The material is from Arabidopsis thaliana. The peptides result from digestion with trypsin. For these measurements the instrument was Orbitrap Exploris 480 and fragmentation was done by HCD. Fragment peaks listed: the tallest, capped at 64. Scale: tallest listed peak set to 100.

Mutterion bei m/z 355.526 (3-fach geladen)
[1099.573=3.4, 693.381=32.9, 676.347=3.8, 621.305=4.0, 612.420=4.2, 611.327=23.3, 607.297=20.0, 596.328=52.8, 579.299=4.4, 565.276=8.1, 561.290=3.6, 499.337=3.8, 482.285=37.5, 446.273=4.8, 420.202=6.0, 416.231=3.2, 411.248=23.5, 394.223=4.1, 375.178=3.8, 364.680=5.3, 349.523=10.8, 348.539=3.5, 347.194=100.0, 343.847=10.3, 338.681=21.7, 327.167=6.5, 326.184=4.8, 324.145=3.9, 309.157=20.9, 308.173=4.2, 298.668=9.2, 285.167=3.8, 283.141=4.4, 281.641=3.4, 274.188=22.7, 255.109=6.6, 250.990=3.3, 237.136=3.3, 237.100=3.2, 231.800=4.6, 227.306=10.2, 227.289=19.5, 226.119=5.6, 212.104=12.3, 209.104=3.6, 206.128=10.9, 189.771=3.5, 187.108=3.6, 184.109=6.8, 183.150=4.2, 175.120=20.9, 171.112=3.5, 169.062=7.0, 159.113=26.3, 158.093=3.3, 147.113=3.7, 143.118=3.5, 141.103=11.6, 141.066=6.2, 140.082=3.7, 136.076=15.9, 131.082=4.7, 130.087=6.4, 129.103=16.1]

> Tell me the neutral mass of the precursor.
Using (m/z − 1.00728) × 3, the mass is 1063.556 Da.

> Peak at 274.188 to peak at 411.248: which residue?
A gap of 137.060 fits histidine (H), residue mass 137.059.

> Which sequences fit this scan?
QGSVPNAHVR, high

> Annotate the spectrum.
158.093: a2
159.113: int(SV-CO)
169.062: b2-NH3
175.120: y1
184.109: int(PN-CO)
187.108: int(SV)
206.128: y3++
209.104: int(AH)
212.104: int(PN)
237.136: int(HV)
255.109: b3-H2O
274.188: y2
283.141: int(PNA)
298.668: y5++
308.173: int(AHV)
338.681: y6-NH3++
347.194: y6++
349.523: precursor-H2O+++
394.223: y3-NH3
411.248: y3
420.202: int(PNAH)
482.285: y4
565.276: b6-H2O
579.299: y5-NH3
596.328: y5
693.381: y6

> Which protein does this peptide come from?
Putative DEAD-box ATP-dependent RNA helicase 29 (RH29, O49289), residues 730 to 739 (other genes whose proteins hold it: 2).